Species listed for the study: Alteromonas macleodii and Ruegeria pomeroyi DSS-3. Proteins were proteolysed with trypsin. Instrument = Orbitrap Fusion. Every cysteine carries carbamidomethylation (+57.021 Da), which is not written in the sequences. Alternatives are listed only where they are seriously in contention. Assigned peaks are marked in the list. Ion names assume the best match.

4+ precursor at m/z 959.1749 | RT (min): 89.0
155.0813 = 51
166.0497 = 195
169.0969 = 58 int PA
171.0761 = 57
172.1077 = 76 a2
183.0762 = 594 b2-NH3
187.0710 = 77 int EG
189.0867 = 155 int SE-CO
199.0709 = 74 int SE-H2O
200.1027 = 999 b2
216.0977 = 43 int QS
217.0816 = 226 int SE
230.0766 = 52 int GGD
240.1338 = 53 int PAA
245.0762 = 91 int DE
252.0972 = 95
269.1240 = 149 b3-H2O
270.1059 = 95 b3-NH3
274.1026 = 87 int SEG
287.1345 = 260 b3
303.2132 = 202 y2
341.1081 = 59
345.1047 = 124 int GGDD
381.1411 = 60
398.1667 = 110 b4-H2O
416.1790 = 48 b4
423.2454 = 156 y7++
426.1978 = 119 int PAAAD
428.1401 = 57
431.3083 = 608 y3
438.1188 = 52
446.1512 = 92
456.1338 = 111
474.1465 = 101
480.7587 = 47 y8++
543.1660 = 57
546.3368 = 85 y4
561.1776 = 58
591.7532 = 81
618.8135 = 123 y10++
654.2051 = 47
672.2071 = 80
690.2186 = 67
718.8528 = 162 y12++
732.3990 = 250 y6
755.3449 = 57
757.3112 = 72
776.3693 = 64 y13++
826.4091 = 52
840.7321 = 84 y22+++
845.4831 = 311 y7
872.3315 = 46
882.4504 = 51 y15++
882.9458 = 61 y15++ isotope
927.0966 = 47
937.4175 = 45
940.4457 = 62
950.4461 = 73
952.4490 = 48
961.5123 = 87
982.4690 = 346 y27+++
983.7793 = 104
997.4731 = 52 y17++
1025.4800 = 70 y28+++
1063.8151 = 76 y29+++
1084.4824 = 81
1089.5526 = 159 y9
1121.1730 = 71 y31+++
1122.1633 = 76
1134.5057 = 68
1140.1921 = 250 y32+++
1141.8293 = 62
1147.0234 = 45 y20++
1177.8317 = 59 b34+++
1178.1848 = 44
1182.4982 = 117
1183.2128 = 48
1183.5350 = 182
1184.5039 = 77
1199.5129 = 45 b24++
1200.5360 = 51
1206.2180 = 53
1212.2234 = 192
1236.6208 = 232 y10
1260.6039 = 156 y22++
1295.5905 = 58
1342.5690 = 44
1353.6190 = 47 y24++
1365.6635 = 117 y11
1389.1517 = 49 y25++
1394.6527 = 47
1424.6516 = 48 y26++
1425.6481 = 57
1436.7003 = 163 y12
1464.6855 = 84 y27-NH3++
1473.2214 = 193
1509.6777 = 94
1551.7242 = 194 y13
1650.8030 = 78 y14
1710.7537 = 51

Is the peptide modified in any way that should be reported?
None.

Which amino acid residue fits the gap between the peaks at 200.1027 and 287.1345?
Observed difference: 87.0318. Matching residue: serine (S). Residue mass: 87.0320.

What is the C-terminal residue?
Lysine, written K.

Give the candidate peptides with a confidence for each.
AQSEGGDDEPAAADARPSDDDIVDAEFEDLGEDKRK
Conf.: near certain

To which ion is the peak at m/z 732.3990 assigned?
m/z 732.3990 corresponds to y6, i.e. the last 6 residues (GEDKRK), charge 1+.

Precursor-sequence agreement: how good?
Computed m/z 959.1769, giving -2.0 ppm error.

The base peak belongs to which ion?
Ion b2 is the peak at m/z 200.1027: the first 2 residues (AQ), charge 1+.